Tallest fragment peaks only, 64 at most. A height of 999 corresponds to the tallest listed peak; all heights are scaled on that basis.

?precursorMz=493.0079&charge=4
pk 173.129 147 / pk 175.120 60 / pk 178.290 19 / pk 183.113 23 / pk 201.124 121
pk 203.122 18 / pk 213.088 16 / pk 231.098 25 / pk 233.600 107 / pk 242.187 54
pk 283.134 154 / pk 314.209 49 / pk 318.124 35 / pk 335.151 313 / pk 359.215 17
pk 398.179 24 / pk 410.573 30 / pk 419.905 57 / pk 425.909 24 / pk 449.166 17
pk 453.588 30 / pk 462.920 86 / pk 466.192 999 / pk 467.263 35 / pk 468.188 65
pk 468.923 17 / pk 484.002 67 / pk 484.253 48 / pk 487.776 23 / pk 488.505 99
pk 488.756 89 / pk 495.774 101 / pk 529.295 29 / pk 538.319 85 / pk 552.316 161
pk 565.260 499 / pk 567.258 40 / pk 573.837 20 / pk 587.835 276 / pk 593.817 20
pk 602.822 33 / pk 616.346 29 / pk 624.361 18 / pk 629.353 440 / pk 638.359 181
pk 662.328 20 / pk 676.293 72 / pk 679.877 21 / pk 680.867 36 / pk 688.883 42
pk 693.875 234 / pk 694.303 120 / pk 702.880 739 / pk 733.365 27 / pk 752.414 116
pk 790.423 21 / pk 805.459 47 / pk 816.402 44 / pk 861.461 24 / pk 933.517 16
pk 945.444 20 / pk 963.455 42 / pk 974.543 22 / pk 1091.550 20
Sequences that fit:
- SLLKPEHQGLATEVMC[+57.0215]R - almost certain, 99%
Modifications: carbamidomethylation on C16 | Molecular formula: C83H141N25O26S2 | Calculated monoisotopic mass: 1967.9921 Da | Precursor mass error: +5.3 ppm | Bonds covered: 12 of 16 | Species: Escherichia coli | Residues whose order the peaks leave open: S1-L2, K4-H7
Peak labels:
pk 173.129 147 <a2> / pk 175.120 60 <y1> / pk 178.290 19 <?> / pk 183.113 23 <b2-18> / pk 201.124 121 <b2>
pk 203.122 18 <?> / pk 213.088 16 <int. TE-18> / pk 231.098 25 <int. TE> / pk 233.600 107 <y3^2> / pk 242.187 54 <int. LK>
pk 283.134 154 <y4^2> / pk 314.209 49 <b3> / pk 318.124 35 <y2-17> / pk 335.151 313 <y2> / pk 359.215 17 <?>
pk 398.179 24 <y6^2> / pk 410.573 30 <?> / pk 419.905 57 <?> / pk 425.909 24 <b12^3> / pk 449.166 17 <y3-17>
pk 453.588 30 <?> / pk 462.920 86 <?> / pk 466.192 999 <y3> / pk 467.263 35 <b8^2> / pk 468.188 65 <?>
pk 468.923 17 <b13^3> / pk 484.002 67 <?> / pk 484.253 48 <?> / pk 487.776 23 <?> / pk 488.505 99 <prec-18^4>
pk 488.756 89 <prec-17^4> / pk 495.774 101 <b9^2> / pk 529.295 29 <?> / pk 538.319 85 <?> / pk 552.316 161 <b10^2>
pk 565.260 499 <y4> / pk 567.258 40 <?> / pk 573.837 20 <?> / pk 587.835 276 <b11^2> / pk 593.817 20 <?>
pk 602.822 33 <?> / pk 616.346 29 <?> / pk 624.361 18 <?> / pk 629.353 440 <b12-18^2> / pk 638.359 181 <b12^2>
pk 662.328 20 <int. PEHQGL> / pk 676.293 72 <y5-18> / pk 679.877 21 <?> / pk 680.867 36 <?> / pk 688.883 42 <?>
pk 693.875 234 <b13-18^2> / pk 694.303 120 <y5> / pk 702.880 739 <b13^2> / pk 733.365 27 <?> / pk 752.414 116 <b14^2>
pk 790.423 21 <?> / pk 805.459 47 <b7> / pk 816.402 44 <?> / pk 861.461 24 <?> / pk 933.517 16 <b8>
pk 945.444 20 <?> / pk 963.455 42 <?> / pk 974.543 22 <?> / pk 1091.550 20 <?>

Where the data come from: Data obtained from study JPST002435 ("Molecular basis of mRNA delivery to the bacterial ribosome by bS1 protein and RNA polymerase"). The biological source of the sample is Escherichia coli. The sample: fraction: peptide SEC fraction 9. The protein sample was treated with trypsin for digestion. Instrument: Orbitrap Fusion Lumos (fragmentation by HCD).